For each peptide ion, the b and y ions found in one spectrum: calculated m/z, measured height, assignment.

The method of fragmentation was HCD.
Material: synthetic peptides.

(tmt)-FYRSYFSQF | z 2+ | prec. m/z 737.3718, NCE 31
166.086; 12 y1,
294.145; 7 y2,
377.239; 11 b1,
381.177; 8 y3,
392.221; 7 b4(2+),
473.753; 10 b5(2+),
540.302; 4 b2,
547.287; 18 b6(2+),
590.803; 36 b7(2+),
654.832; 100 b8(2+),
696.403; 11 b3,
934.442; 9 y7,
946.498; 7 b5,
1093.567; 22 b6,
1097.505; 27 y8,
1180.599; 20 b7,
1308.657; 9 b8

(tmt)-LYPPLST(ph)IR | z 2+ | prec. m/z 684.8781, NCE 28
175.119; 39 y1,
288.203; 100 y2,
343.254; 56 b1,
506.318; 67 b2,
603.370; 4 b3,
813.507; 13 b5,
863.439; 15 y7,
900.539; 4 b6,
1026.502; 6 y8

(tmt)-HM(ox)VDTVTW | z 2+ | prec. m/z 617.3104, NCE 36
205.097; 85 y1,
306.145; 81 y2,
364.684; 100 b4(2+),
367.229; 48 b1,
415.207; 41 b5(2+),
464.742; 2 b6(2+),
506.261; 4 y4,
514.265; 40 b2,
515.265; 4 b7(2+),
613.333; 22 b3,
728.360; 71 b4,
829.408; 76 b5,
928.476; 24 b6,
1029.524; 4 b7

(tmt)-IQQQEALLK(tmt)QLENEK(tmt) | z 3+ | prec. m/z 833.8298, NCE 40
343.254; 100 b1,
376.276; 59 y1,
471.313; 54 b2,
505.318; 24 y2,
599.371; 29 b3,
619.361; 40 y3,
673.906; 14 y7(2+),
727.430; 24 b4,
730.448; 11 y8(2+),
748.404; 34 y4,
755.971; 26 b9(2+),
786.990; 8 y9(2+),
820.001; 23 b10(2+),
822.508; 12 y10(2+),
856.473; 40 b5,
861.488; 32 y5,
876.543; 7 b11(2+),
887.030; 7 y11(2+),
927.510; 45 b6,
941.064; 10 b12(2+),
951.059; 6 y12(2+),
989.547; 28 y6,
998.086; 7 b13(2+),
1015.088; 5 y13(2+),
1040.594; 40 b7,
1062.607; 6 b14(2+),
1079.118; 9 y14(2+),
1153.678; 24 b8,
1346.804; 10 y7,
1459.888; 5 y8,
1572.973; 2 y9,
1644.010; 2 y10,
1773.052; 1 y11

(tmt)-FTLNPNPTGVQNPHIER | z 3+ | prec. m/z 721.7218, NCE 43
175.119; 18 y1,
277.656; 4 y4(2+),
304.162; 9 y2,
326.182; 3 y5(2+),
377.239; 32 b1,
417.246; 11 y3,
478.286; 76 b2,
554.305; 6 y4,
591.370; 61 b3,
651.357; 35 y5,
705.413; 100 b4,
765.400; 11 y6,
802.466; 4 b5,
893.459; 12 y7,
916.509; 11 b6,
992.527; 4 y8,
1049.549; 16 y9,
1150.596; 7 y10,
1247.649; 18 y11

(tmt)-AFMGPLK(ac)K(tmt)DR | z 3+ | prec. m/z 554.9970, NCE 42
175.119; 100 y1,
290.146; 9 y2,
301.207; 48 b1,
324.206; 2 y3(2+),
409.258; 4 y4(2+),
448.276; 62 b2,
514.327; 11 y6(2+),
542.837; 13 y7(2+),
579.316; 31 b3,
608.358; 15 y8(2+),
636.338; 81 b4,
647.404; 5 y3,
681.892; 23 y9(2+),
687.423; 7 b8(2+),
733.390; 3 b5,
744.936; 23 b9(2+),
817.509; 4 y4,
846.474; 10 b6,
1016.580; 2 b7,
1027.646; 7 y6,
1084.668; 15 y7,
1215.708; 6 y8,
1362.776; 3 y9

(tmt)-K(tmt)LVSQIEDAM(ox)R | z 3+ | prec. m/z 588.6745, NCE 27
175.119; 17 y1,
294.218; 9 b1(2+),
350.760; 19 b2(2+),
393.191; 31 y3,
400.294; 47 b3(2+),
443.810; 12 b4(2+),
507.839; 24 b5(2+),
508.218; 5 y4,
564.381; 22 b6(2+),
587.428; 3 b1,
628.903; 20 b7(2+),
637.261; 5 y5,
686.416; 100 b8(2+),
721.935; 20 b9(2+),
750.345; 4 y6,
795.452; 9 b10(2+),
965.436; 10 y8

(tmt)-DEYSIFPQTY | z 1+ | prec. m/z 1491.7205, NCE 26
345.197; 2 b1,
474.240; 4 b2,
508.240; 5 y4,
637.303; 6 b3,
655.309; 5 y5,
724.335; 15 b4,
837.419; 41 b5,
984.488; 100 b6,
1081.540; 2 b7,
1209.599; 9 b8,
1310.647; 8 b9

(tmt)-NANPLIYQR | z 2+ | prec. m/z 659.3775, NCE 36
175.119; 80 y1,
303.178; 6 y2,
344.213; 34 b1,
415.250; 22 b2,
466.241; 15 y3,
529.293; 100 b3,
579.325; 11 y4,
626.346; 18 b4,
739.430; 73 b5,
789.462; 48 y6,
852.514; 37 b6,
903.505; 16 y7,
974.542; 21 y8,
1015.577; 10 b7,
1143.636; 19 b8

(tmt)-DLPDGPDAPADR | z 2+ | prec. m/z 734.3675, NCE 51
175.119; 57 y1,
290.146; 4 y2,
345.197; 100 b1,
361.183; 1 y3,
458.236; 3 y4,
529.273; 22 y5,
555.334; 1 b3,
670.361; 6 b4,
727.382; 3 b5,
798.374; 2 y8